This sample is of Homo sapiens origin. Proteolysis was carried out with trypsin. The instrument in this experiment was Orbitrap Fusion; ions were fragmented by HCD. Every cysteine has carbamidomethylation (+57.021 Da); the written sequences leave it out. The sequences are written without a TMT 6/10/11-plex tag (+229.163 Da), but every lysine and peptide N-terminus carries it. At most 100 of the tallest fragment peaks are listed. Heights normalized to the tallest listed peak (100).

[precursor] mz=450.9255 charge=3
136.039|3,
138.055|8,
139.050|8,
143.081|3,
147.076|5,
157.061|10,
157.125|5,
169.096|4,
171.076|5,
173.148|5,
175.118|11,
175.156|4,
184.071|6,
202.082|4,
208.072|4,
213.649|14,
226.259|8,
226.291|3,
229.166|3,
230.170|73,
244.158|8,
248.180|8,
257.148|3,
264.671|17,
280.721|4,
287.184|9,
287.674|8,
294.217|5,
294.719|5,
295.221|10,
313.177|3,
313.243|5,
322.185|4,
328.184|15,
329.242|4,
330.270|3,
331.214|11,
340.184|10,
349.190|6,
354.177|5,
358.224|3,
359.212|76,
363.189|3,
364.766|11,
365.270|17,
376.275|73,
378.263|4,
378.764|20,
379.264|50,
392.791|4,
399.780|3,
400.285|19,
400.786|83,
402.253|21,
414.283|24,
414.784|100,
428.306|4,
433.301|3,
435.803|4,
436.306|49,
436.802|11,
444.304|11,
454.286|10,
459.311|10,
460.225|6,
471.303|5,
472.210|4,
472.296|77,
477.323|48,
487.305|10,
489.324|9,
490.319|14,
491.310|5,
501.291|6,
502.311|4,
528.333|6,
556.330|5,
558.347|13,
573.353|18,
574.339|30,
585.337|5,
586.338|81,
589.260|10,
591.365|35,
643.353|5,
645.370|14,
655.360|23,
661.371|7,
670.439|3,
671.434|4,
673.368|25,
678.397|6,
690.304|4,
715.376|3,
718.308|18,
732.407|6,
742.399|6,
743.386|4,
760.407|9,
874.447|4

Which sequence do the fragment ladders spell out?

The precursor has m/z 450.9255 and charge 3+, which gives a neutral mass of 1349.755 Da.

For the y series, read from the C-terminus and start from water plus a proton (19.018):
y1 376.275: +357.257 = K(+229.16)
y2 477.323: +101.048 = T
y3 591.365: +114.042 = N
y4 678.397: +87.032 = S
Gap from the last y ion to MH+: 672.36 = residues not identified by this step

b ladder, read from the N-terminal end, beginning with a proton (1.007):
b1 359.212: +358.205 = E with the terminal +229.16
b2 472.296: +113.084 = L/I
b3 586.338: +114.042 = N
b4 673.368: +87.030 = S
b5 760.407: +87.039 = S
b6 874.447: +114.040 = N
End of the b ladder to MH+ - H2O: 458.30 = a gap that may be K(+229.16) + T (this step gives no order)

The match is the peptide ELNSSNTK. Its calculated mass is 1349.756 Da. The steps do not tell L from I, so the letters chosen there are not shown by the ladders.

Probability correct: 99%
Peak identities:
  376.275 y1
  477.323 y2
  591.365 y3
  678.397 y4
  359.212 b1
  472.296 b2
  586.338 b3
  673.368 b4
  760.407 b5
  874.447 b6
  459.311 y2-18
  573.353 y3-18
  574.339 y3-17
  287.184 y3-18(2+)
  287.674 y3-17(2+)
  661.371 y4-17
  454.286 b2-18
  655.360 b4-18
  742.399 b5-18
  331.214 a1
  444.304 a2
  558.347 a3
  732.407 a5
  184.071 internal NS-18
  202.082 internal NS
  230.170 cleaved tag